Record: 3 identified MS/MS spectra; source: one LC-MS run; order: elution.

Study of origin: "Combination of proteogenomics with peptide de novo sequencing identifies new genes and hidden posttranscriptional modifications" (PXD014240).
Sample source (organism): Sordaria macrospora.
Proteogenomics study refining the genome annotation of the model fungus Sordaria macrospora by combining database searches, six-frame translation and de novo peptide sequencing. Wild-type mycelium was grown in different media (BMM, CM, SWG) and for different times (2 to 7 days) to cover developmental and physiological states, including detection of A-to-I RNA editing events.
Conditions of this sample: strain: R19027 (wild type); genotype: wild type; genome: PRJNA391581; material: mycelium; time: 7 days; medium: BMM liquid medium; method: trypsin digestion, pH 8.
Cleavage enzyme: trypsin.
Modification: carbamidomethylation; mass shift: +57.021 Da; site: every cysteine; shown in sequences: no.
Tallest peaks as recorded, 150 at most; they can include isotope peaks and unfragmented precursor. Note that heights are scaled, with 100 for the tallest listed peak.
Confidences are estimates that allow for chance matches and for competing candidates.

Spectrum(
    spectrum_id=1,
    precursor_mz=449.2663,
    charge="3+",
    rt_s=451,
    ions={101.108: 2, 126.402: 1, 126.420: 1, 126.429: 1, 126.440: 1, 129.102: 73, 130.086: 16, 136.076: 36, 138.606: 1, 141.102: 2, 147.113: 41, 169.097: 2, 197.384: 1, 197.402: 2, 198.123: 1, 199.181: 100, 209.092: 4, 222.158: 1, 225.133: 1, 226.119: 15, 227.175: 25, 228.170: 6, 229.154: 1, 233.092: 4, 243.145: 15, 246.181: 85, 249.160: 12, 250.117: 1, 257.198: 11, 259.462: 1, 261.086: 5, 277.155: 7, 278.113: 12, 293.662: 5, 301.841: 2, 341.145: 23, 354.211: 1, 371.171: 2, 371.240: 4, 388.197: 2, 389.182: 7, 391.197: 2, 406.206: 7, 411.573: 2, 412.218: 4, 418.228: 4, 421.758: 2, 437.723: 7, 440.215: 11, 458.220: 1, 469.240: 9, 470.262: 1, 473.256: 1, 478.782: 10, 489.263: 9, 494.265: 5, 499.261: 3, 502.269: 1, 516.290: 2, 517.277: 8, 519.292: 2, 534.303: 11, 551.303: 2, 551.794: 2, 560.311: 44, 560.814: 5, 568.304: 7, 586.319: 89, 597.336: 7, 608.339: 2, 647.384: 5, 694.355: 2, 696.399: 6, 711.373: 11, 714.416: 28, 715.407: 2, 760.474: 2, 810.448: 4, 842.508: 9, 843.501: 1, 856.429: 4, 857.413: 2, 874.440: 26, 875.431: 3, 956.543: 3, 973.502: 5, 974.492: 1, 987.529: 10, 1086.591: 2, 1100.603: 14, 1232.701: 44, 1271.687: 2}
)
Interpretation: LLYNKKPAGDVK [0.99]
Modifications: none | Error: +0.4 ppm | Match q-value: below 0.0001 | From protein: Ubiquitin-like domain-containing protein (SMACR_02336, A0A8S8ZYD1) | Order not fixed by the main ion series: G9-D10
Marked peaks: immonium K 101.108; y1-H2O 129.102; y1-NH3 130.086; immonium Y 136.076; internal PA-CO 141.102; y1 147.113; internal PA 169.097; a2 199.181; internal PAG 226.119; b2 227.175; y2-H2O 228.170; y2-NH3 229.154; internal NK 243.145; y2 246.181; internal LY-CO 249.160; internal YN-CO 250.117; internal KK 257.198; internal LY 277.155; internal YN 278.113; y6(2+) 293.662; internal PAGD 341.145; internal KPAG 354.211; internal NKK 371.240; internal LYN 391.197; internal YNK 406.206; y11(3+) 411.573; y4 418.228; y8(2+) 421.758; internal PAGDV 440.215; y9-NH3(2+) 470.262; y9(2+) 478.782; y5 489.263; internal LYNK 519.292; internal YNKK 534.303; y10-H2O(2+) 551.303; y10-NH3(2+) 551.794; y10(2+) 560.311; y10(2+) isotope 560.814; y6-H2O 568.304; y6 586.319; y11-NH3(2+) 608.339; y7-H2O 696.399; y7 714.416; b6 760.474; y8 842.508; y9 956.543; b10 1100.603; y11 1232.701

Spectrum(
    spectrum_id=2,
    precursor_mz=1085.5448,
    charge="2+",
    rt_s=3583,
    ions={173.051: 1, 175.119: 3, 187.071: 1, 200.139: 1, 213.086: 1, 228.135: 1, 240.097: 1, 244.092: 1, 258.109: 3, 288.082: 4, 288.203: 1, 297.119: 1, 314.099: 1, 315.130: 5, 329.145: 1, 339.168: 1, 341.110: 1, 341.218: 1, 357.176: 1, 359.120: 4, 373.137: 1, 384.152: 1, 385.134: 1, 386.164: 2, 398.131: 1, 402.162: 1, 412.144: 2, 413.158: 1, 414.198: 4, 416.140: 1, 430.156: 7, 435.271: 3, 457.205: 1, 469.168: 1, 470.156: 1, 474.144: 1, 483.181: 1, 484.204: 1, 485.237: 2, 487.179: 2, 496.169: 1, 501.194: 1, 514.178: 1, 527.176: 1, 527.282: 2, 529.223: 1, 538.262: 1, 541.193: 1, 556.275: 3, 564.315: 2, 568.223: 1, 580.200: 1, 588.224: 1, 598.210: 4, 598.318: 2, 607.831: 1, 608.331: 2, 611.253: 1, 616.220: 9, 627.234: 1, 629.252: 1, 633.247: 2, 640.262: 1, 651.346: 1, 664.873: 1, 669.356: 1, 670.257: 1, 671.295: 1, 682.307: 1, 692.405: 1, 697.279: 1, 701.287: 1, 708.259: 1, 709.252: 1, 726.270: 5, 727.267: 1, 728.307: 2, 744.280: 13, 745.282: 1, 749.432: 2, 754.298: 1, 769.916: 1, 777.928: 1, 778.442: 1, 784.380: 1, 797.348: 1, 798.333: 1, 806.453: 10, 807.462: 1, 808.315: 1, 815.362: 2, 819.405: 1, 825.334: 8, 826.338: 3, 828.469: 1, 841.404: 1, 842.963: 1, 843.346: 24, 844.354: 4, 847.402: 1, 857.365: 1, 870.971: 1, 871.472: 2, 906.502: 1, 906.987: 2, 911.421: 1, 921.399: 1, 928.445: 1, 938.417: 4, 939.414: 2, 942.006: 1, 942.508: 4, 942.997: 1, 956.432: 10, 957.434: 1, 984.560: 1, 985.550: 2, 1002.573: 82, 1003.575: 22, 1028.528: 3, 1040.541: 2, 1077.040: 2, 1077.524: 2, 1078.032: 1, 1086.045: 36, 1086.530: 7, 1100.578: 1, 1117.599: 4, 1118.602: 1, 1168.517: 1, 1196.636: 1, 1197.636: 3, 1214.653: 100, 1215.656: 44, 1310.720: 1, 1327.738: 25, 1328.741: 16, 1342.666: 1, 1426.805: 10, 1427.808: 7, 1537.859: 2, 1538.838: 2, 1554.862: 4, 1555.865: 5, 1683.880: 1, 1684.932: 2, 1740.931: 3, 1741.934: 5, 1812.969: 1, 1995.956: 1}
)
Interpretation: DGDAAGEQVIPDPVGGKEFIR [0.99]
Modifications: none | Error: +2.2 ppm | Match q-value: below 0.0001 | From protein: Glutathione S-transferase omega-like 2 (SMACR_01776, A0A8S9A670) | Order not fixed by the main ion series: D1-D3, P13-V14
Marked peaks: y1 175.119; internal DA 187.071; internal QV-CO 200.139; internal PD 213.086; internal QV 228.135; internal EQ-H2O 240.097; internal GDA 244.092; internal EQ 258.109; b3 288.082; y2 288.203; internal GEQ-H2O 297.119; internal GEQ 315.130; internal AAGE 329.145; internal EQV-H2O 339.168; b4-H2O 341.110; internal QVI 341.218; internal EQV 357.176; b4 359.120; a5 402.162; b5-H2O 412.144; internal GEQV 414.198; b5 430.156; y3 435.271; b6-H2O 469.168; b6 487.179; y4 564.315; a7 588.224; b7-H2O 598.210; y11(2+) 607.831; b7 616.220; y5 692.405; b8-H2O 726.270; b8-H2O isotope 727.267; b8 744.280; b8 isotope 745.282; y6 749.432; y14(2+) 777.928; y7 806.453; y7 isotope 807.462; b9-H2O 825.334; b9-H2O isotope 826.338; b9 843.346; b9 isotope 844.354; y16(2+) 870.971; b10-H2O 938.417; b10-H2O isotope 939.414; y18(2+) 942.006; b10 956.432; b10 isotope 957.434; y9-H2O 984.560; y9-NH3 985.550; y9 1002.573; y9 isotope 1003.575; y10-NH3 1100.578; y10 1117.599; y10 isotope 1118.602; b12 1168.517; y11-H2O 1196.636; y11-NH3 1197.636; y11 1214.653; y11 isotope 1215.656; y12-NH3 1310.720; y12 1327.738; y12 isotope 1328.741; y13 1426.805; y13 isotope 1427.808; y14 1554.862; y14 isotope 1555.865; y16 1740.931; y16 isotope 1741.934; b20 1995.956

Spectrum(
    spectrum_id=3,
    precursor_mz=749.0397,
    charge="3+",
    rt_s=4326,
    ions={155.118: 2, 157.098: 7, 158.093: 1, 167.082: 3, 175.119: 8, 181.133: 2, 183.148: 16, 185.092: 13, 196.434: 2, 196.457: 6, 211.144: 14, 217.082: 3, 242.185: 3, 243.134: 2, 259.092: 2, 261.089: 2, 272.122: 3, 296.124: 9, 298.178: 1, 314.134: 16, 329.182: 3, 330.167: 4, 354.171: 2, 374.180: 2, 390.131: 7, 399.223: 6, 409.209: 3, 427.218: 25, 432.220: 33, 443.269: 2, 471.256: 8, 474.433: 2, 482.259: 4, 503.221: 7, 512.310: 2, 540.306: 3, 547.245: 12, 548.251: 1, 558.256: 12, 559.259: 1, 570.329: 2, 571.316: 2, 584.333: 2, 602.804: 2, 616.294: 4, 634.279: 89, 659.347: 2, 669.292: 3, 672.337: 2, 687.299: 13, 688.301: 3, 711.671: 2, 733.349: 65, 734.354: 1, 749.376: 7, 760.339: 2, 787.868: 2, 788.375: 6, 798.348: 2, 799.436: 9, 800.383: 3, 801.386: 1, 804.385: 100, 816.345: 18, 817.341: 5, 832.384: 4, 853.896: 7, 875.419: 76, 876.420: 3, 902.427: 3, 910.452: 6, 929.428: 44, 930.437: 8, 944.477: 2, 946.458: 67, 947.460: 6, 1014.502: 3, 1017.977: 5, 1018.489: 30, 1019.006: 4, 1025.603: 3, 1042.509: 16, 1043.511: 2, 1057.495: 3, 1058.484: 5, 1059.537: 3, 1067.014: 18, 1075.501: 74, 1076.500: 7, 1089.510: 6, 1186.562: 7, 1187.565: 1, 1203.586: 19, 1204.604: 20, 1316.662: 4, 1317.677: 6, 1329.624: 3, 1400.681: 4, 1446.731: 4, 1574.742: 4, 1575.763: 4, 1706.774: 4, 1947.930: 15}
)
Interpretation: IPSELMEEIKEAAAVSDQER [0.99]
Modifications: none | Error: +1.3 ppm | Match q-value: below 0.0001 | From protein: Uncharacterized protein (SMACR_12071, A0A8S8ZY69) | Order not fixed by the main ion series: I1-P2, M6-E7, Q18-E19
Marked peaks: internal PS-CO 157.098; y1-NH3 158.093; internal PS-H2O 167.082; y1 175.119; a2 183.148; internal PS 185.092; b2 211.144; internal SE 217.082; internal IK 242.185; internal EL 243.134; internal EE 259.092; internal ME 261.089; internal EAA 272.122; internal PSE-H2O 296.124; b3 298.178; internal PSE 314.134; internal KEA 329.182; internal SEL 330.167; internal MEE 390.131; a4 399.223; b4-H2O 409.209; b4 427.218; y3 432.220; a5 512.310; b5 540.306; y4 547.245; y4 isotope 548.251; internal PSELM 558.256; internal PSELM isotope 559.259; y5 634.279; internal PSELME 687.299; internal PSELME isotope 688.301; y6 733.349; y6 isotope 734.354; b7 800.383; b7 isotope 801.386; y7 804.385; y8 875.419; y8 isotope 876.420; b8 929.428; b8 isotope 930.437; y9 946.458; y9 isotope 947.460; y18(2+) 1017.977; b9 1042.509; b9 isotope 1043.511; y10-H2O 1057.495; y10-NH3 1058.484; y10 1075.501; y10 isotope 1076.500; y11-NH3 1186.562; y11-NH3 isotope 1187.565; y11 1203.586; y17 1947.930